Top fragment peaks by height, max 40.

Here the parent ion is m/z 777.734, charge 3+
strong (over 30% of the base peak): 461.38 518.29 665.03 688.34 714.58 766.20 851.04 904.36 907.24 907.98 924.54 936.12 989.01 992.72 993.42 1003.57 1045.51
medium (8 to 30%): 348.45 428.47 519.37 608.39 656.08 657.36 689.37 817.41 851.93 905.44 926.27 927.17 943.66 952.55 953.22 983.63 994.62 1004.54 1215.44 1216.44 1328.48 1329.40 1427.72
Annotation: 461.38 = y4; 518.29 = y5 +G; 688.34 = y7 +GI; 817.41 = y8 +E; 1003.57 = y10 +VS; 952.55 = y19^2+; 926.27 = b8; 1215.44 = b11 +FAA; 608.39 = b11^2+; 1328.48 = b12 +I; 665.03 = b12^2+; 1427.72 = b13 +V; 714.58 = b13^2+; 851.04 = b16^2+ +SEG; 907.24 = b17^2+ +I; 936.12 = b18^2+ +G; 992.72 = b19^2+ +L; 943.66 = y19-H2O^2+; 656.08 = b12-H2O^2+; 927.17 = b18-H2O^2+; 983.63 = b19-H2O^2+; 904.36 = y9 or y18^2+; 519.37 = y5 M+1; 689.37 = y7 M+1; 1004.54 = y10 M+1; 1216.44 = b11 M+1
Top candidate: YYTPSNTVFAAIVSEGIGLNSK
P(correct): 90%
Other candidates: none
PTMs: none
Theoretical neutral mass: 2330.1794 Da
Intensity explained: 61%
Backbone bonds with an ion: 11 of 21
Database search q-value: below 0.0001
Protein match: Uncharacterized protein (BEMITA_LOCUS8091, A0A9P0AEW0)
Position in protein: 253-274
Order not shown by the fragments: Y1-T3, P4-V8, F9-A11, N20-K22

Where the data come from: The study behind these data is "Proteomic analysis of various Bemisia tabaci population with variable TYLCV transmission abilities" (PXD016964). Sample source (organism): Bemisia tabaci. Experimental condition: material: whole adult insects; medium: cotton seedlings. For digestion, trypsin was used. The experiment used LTQ Orbitrap Velos as its mass spectrometer. MS2 resolution: low (0.5 m/z tolerance).